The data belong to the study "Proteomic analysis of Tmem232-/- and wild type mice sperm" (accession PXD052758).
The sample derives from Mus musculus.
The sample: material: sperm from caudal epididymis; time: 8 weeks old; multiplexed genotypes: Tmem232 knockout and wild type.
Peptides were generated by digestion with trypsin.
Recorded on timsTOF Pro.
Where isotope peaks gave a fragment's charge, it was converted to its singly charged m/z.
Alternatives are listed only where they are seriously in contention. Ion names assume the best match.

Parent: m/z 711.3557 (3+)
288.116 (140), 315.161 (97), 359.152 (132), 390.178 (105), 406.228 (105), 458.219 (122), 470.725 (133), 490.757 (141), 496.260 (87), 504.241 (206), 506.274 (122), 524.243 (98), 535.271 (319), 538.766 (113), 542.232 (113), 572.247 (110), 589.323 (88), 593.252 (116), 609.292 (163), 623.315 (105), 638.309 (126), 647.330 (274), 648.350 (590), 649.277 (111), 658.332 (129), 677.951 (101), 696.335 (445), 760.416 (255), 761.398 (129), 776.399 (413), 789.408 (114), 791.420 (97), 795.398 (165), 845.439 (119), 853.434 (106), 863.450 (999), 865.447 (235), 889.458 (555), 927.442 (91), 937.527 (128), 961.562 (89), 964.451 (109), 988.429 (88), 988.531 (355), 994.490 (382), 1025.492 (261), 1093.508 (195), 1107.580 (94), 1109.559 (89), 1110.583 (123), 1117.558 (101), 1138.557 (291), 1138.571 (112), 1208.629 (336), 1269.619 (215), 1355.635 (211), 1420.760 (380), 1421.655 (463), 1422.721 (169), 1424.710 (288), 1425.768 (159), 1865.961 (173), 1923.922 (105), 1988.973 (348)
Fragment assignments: 863.450 = y8, 648.350 = y6, 696.335 = b6, 994.490 = y9, 535.271 = y5, 1025.492 = b9, 1269.619 = b11, 504.241 = b9-H2O++, 795.398 = b7, 1110.583 = a10, 845.439 = y8-H2O, 1138.571 = b10, 406.228 = y4, 1107.580 = y10
Possible sequences:
#1 ATHKEEVTELMSQIETSAK - 0.90
Chemical formula: C89H150N24O34S
Theoretical neutral mass: 2131.0467 Da
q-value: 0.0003
From protein: GRIP and coiled-coil domain-containing protein 2 (Gcc2, Q8CHG3)